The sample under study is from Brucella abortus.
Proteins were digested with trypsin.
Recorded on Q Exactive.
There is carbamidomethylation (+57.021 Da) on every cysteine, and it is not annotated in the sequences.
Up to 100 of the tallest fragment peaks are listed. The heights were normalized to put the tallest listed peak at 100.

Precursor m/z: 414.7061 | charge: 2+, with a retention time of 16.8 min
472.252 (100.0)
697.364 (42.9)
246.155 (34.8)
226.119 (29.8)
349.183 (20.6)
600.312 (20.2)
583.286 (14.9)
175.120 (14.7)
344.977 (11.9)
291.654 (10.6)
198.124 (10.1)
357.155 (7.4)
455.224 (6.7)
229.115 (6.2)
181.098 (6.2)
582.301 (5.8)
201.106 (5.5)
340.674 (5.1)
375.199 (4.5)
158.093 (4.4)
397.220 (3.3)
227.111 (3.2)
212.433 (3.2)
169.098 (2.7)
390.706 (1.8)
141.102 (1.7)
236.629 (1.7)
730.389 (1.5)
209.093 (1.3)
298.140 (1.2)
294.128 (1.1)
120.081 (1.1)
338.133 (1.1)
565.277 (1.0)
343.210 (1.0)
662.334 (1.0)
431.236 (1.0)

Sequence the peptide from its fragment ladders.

Precursor at m/z 414.7061 and 2+, hence neutral mass 827.398 Da.

y ions in order from the C-terminus, measured from water plus a proton (19.018):
y1 175.120: +156.102 = R
y2 246.155: +71.035 = A
y3 375.199: +129.044 = E
y4 472.252: +97.053 = P
y5 600.312: +128.060 = Q
y6 697.364: +97.052 = P
MH+ minus the last y ion: 131.04 = M

The peptide matched here is MPQPEAR; its mass is calculated as 827.396 Da.

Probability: 99%
Interpreted peaks: y1-NH3 (158.093), y1 (175.120), internal PQ-CO (198.124), a2 (201.106), internal PQ (226.119), y4++ (236.629), y2 (246.155), y5-H2O++ (291.654), internal PEA (298.140), y6-NH3++ (340.674), y6++ (349.183), b3 (357.155), y3 (375.199), y4-NH3 (455.224), y4 (472.252), y5-H2O (582.301), y5-NH3 (583.286), y5 (600.312), y6 (697.364)